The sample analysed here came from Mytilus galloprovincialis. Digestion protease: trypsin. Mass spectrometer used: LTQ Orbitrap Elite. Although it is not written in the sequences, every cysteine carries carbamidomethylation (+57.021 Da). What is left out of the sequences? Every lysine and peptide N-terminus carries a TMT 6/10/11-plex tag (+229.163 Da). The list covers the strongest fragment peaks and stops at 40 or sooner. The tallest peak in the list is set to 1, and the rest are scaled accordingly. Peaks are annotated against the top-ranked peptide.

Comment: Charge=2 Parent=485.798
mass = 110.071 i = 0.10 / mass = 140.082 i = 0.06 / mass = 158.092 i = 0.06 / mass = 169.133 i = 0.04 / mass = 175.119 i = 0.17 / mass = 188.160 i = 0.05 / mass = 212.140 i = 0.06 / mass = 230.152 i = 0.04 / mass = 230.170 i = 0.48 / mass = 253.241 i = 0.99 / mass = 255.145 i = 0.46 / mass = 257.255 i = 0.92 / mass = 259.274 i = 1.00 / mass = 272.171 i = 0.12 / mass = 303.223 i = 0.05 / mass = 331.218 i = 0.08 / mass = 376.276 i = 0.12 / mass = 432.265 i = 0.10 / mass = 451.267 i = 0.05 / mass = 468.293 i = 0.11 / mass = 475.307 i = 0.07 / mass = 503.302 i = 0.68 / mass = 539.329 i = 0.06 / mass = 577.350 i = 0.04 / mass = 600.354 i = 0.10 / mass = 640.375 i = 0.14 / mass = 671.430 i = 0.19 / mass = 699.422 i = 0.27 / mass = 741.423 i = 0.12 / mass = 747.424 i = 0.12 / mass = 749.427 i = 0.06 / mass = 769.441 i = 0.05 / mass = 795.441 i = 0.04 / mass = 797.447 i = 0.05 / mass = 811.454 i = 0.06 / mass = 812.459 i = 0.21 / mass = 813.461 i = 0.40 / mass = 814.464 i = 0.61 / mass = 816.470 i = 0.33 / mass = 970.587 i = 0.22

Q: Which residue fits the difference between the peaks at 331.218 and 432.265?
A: The match is threonine (T): gap 101.047, residue mass 101.048.

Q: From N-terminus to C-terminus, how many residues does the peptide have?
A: Residues: 7.

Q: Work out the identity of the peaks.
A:
158.092,y1-NH3
175.119,y1
230.170,tag ion
255.145,y2-NH3
272.171,y2
303.223,a1
331.218,b1
432.265,b2
451.267,y4-NH3
468.293,y4
475.307,a3
503.302,b3
539.329,y5
600.354,b4
640.375,y6
671.430,a5
699.422,b5
970.587,precursor

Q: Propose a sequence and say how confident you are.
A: TTAPVPR
Reliability: 0.99
Alternatives: nothing close

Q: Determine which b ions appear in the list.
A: b1, b2, b3, b4 and b5.

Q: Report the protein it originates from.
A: Uncharacterized protein (MGAL_10B047110, A0A8B6GI71), residues 50 to 56.

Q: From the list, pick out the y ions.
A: y1, y2, y4, y5 and y6.

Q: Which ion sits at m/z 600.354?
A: The peak at m/z 600.354 is the ion b4, which here means the first 4 residues (TTAP), charge 1+.